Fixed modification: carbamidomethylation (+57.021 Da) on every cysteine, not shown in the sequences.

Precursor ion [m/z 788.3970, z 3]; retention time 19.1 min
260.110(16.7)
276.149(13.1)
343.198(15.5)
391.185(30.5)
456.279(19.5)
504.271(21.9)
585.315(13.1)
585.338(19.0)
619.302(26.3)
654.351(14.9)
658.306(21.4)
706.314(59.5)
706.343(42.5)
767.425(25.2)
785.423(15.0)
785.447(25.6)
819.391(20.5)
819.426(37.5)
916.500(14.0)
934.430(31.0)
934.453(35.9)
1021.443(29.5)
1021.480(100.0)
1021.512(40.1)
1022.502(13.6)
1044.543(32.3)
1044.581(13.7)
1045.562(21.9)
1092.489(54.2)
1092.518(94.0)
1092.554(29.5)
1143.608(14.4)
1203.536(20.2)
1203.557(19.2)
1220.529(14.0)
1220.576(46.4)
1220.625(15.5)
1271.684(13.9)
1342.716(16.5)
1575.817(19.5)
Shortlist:
  ATLGLESLMQVQASDLSDIDEK (very high)
PTMs: none
Formula: C99H167N25O39S
Monoisotopic mass: 2362.1574 Da
Bond coverage: 15 of 21
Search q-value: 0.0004
Protein: ADF-H domain-containing protein (A0A0K0E5K6)
Location: 119-140
Measured neutral mass: 2362.169 Da
Stretches of unproven order: A1-G4, S7-L8, D20-K22
Fragment assignments: 391.185 y3, 504.271 y4, 619.302 y5, 706.314 y6, 819.426 y7, 934.430 y8, 1021.480 y9, 1092.518 y10, 1220.576 y11, 343.198 b4, 456.279 b5, 585.315 b6, 785.447 b8, 916.500 b9, 1044.543 b10, 1143.608 b11, 1271.684 b12, 1342.716 b13, 1203.536 y11-NH3, 654.351 b7-H2O, 767.425 b8-H2O, 260.110 internal MQ

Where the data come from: Sample source (organism): Strongyloides stercoralis. Experimental condition: material: infective third-stage larvae (iL3); time: 3 days agar plate culture; extract: RapiGest SF in TEAB lysate, tryptic digest. The digest was prepared with trypsin. Analysis was carried out on TripleTOF 5600.